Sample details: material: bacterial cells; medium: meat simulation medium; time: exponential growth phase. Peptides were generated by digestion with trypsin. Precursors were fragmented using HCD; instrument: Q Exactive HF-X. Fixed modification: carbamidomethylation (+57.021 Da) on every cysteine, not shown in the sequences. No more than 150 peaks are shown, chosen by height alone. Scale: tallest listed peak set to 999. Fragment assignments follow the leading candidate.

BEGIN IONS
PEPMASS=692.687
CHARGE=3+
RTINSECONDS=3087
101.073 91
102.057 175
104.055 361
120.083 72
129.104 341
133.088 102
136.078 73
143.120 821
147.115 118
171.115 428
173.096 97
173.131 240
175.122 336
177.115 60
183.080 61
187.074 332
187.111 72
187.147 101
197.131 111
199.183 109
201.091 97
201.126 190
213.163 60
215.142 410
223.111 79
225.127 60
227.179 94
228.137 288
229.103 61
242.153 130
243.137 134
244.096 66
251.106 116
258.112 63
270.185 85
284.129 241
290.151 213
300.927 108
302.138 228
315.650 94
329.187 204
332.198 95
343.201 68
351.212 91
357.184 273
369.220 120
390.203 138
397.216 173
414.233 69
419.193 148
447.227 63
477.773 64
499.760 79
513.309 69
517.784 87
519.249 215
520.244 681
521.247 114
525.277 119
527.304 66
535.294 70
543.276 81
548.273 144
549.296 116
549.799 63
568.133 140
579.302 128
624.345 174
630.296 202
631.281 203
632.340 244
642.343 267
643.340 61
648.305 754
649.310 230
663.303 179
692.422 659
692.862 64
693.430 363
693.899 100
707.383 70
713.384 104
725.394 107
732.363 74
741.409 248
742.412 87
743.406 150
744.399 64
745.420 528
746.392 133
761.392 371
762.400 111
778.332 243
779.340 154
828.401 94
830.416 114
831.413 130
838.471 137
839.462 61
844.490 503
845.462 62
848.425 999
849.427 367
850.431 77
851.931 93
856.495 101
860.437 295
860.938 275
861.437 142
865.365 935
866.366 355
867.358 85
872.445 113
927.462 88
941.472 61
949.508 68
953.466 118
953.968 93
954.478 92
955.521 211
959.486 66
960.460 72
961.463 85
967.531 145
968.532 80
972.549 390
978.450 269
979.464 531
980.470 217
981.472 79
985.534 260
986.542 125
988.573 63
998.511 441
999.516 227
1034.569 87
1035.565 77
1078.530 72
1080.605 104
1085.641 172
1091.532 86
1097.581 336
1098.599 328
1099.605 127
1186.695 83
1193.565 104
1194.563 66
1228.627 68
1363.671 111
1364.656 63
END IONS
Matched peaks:
mz,ion
175.12,y1 +R
290.15,y2 +D
419.19,y3 +E
520.24,y4 +T
648.31,y5 +Q
761.39,y6 +L
848.43,y7 +S
979.46,y8 +M
1078.53,y9 +V
1193.57,y10 +D
1363.67,y12 +GI
746.39,y13++ +K
860.44,y15++ +PM
953.47,y17++ +GE
171.12,b2 +GL
228.14,b3 +G
357.18,b4 +E
713.38,b7 +PMK
998.51,b10 +GID
499.76,b10++
1097.58,b11 +V
549.30,b11++
1228.63,b12 +M
630.30,y5-H2O
631.28,y5-NH3
315.65,y5-H2O++
830.42,y7-H2O
961.46,y8-H2O
851.93,y15-NH3++
143.12,a2
329.19,a4
173.13,int SL-CO
187.07,int GE
201.13,int SL
229.10,int PM
242.15,int LQ
284.13,int GEP
343.20,int LQT
397.22,int LGEP
101.07,imm. Q
102.06,imm. E
104.06,imm. M
521.25,y4 iso1
549.80,b11++ iso1
649.31,y5 iso1
762.40,y6 iso1
849.43,y7 iso1
850.43,y7 iso2
860.94,y15++ iso1
861.44,y15++ iso2
953.97,y17++ iso1
954.48,y17++ iso2
980.47,y8 iso1
981.47,y8 iso2
999.52,b10 iso1
1194.56,y10 iso1
Leading candidate: GLGEPMKGIDVMSLQTEDR [99%]
PTMs: none | Protein: Pyridoxal 5'-phosphate synthase subunit PdxS (pdxS, A0A1D2KR74) | Precursor neutral mass: 2075.039 Da